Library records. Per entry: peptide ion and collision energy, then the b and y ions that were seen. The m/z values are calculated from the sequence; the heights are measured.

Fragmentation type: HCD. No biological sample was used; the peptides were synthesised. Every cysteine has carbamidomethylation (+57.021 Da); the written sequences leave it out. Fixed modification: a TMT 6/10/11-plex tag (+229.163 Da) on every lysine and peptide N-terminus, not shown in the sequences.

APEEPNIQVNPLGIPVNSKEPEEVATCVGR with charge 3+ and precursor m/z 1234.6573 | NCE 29
mz 301.207 abund 53 [b(1)]
mz 527.303 abund 13 [b(3)]
mz 656.345 abund 53 [b(4)]
mz 663.324 abund 7 [y(6)]
mz 762.393 abund 13 [y(7)]
mz 867.441 abund 20 [b(6)]
mz 891.435 abund 7 [y(8)]
mz 902.957 abund 13 [y(14)++]
mz 980.525 abund 27 [b(7)]
mz 1001.017 abund 100 [y(16)++]
mz 1057.559 abund 7 [y(17)++]
mz 1086.070 abund 13 [y(18)++]
mz 1108.584 abund 27 [b(8)]
mz 1117.531 abund 40 [y(10)]
mz 1191.138 abund 40 [y(20)++]
mz 1207.652 abund 33 [b(9)]
mz 1246.573 abund 13 [y(11)]
mz 1248.160 abund 13 [y(21)++]
mz 1293.221 abund 20 [b(20)++]
mz 1297.694 abund 13 [y(22)++]
mz 1321.695 abund 47 [b(10)]
mz 1361.723 abund 13 [y(23)++]
mz 1523.813 abund 27 [y(26)++]
mz 1588.853 abund 20 [b(13)]
mz 1701.382 abund 27 [y(29)++]

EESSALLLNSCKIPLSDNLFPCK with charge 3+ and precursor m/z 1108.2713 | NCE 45
mz 359.213 abund 29 [b(1)]
mz 376.276 abund 40 [y(1)]
mz 488.255 abund 31 [b(2)]
mz 536.306 abund 20 [y(2)]
mz 575.287 abund 21 [b(3)]
mz 633.359 abund 100 [y(3)]
mz 662.319 abund 43 [b(4)]
mz 733.357 abund 82 [b(5)]
mz 780.428 abund 18 [y(4)]
mz 846.441 abund 81 [b(6)]
mz 893.512 abund 2 [y(5)]
mz 895.990 abund 10 [b(12)++]
mz 945.550 abund 8 [y(12)++]
mz 952.532 abund 3 [b(13)++]
mz 959.525 abund 47 [b(7)]
mz 1007.555 abund 4 [y(6)]
mz 1057.600 abund 1 [b(15)++]
mz 1072.609 abund 14 [b(8)]
mz 1122.582 abund 2 [y(7)]
mz 1158.630 abund 2 [b(17)++]
mz 1186.652 abund 8 [b(9)]
mz 1273.684 abund 3 [b(10)]

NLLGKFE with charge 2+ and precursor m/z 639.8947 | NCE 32
mz 344.213 abund 65 [b(1)]
mz 457.297 abund 76 [b(2)]
mz 492.834 abund 50 [b(5)++]
mz 566.368 abund 57 [b(6)++]
mz 570.381 abund 71 [b(3)]
mz 627.403 abund 15 [b(4)]
mz 652.387 abund 19 [y(3)]
mz 709.408 abund 100 [y(4)]
mz 822.492 abund 80 [y(5)]
mz 935.576 abund 55 [y(6)]

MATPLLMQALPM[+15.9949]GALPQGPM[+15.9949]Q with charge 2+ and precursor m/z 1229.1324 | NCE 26
mz 294.112 abund 2 [y(2)]
mz 391.165 abund 11 [y(3)]
mz 432.248 abund 1 [b(2)]
mz 448.186 abund 17 [y(4)]
mz 533.295 abund 5 [b(3)]
mz 576.245 abund 2 [y(5)]
mz 673.297 abund 100 [y(6)]
mz 743.432 abund 3 [b(5)]
mz 786.381 abund 9 [y(7)]
mz 856.516 abund 5 [b(6)]
mz 914.440 abund 2 [y(9)]
mz 987.557 abund 6 [b(7)]
mz 1115.615 abund 5 [b(8)]
mz 1158.528 abund 25 [y(11)]
mz 1186.653 abund 14 [b(9)]
mz 1271.612 abund 2 [y(12)]
mz 1299.737 abund 47 [b(10)]
mz 1543.825 abund 1 [b(12)]
mz 1671.883 abund 3 [b(14)]
mz 1784.967 abund 11 [b(15)]

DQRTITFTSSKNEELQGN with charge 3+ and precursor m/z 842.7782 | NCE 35
mz 133.061 abund 29 [y(1)]
mz 190.082 abund 11 [y(2)]
mz 315.182 abund 12 [b(3)++]
mz 318.141 abund 8 [y(3)]
mz 345.197 abund 100 [b(1)]
mz 365.706 abund 6 [b(4)++]
mz 422.248 abund 5 [b(5)++]
mz 472.772 abund 8 [b(6)++]
mz 473.256 abund 8 [b(2)]
mz 546.306 abund 9 [b(7)++]
mz 596.830 abund 8 [b(8)++]
mz 629.357 abund 5 [b(3)]
mz 640.346 abund 4 [b(9)++]
mz 683.862 abund 5 [b(10)++]
mz 730.405 abund 6 [b(4)]
mz 919.512 abund 9 [b(12)++]
mz 944.536 abund 2 [b(6)]
mz 984.034 abund 12 [b(13)++]
mz 1027.539 abund 6 [y(16)++]
mz 1048.555 abund 27 [b(14)++]
mz 1091.605 abund 17 [b(7)]
mz 1105.097 abund 5 [b(15)++]
mz 1169.126 abund 4 [b(16)++]
mz 1366.716 abund 3 [b(10)]

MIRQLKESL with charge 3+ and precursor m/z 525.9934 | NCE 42
mz 132.102 abund 32 [y(1)]
mz 219.134 abund 26 [y(2)]
mz 315.702 abund 52 [b(3)++]
mz 361.211 abund 100 [b(1)]
mz 379.731 abund 13 [b(4)++]
mz 436.273 abund 6 [b(5)++]
mz 473.792 abund 3 [y(6)++]
mz 474.295 abund 68 [b(2)]
mz 551.843 abund 13 [y(7)++]
mz 608.385 abund 26 [y(8)++]
mz 630.396 abund 35 [b(3)]
mz 705.434 abund 55 [y(4)]
mz 818.518 abund 23 [y(5)]
mz 871.539 abund 26 [b(5)]
mz 946.577 abund 13 [y(6)]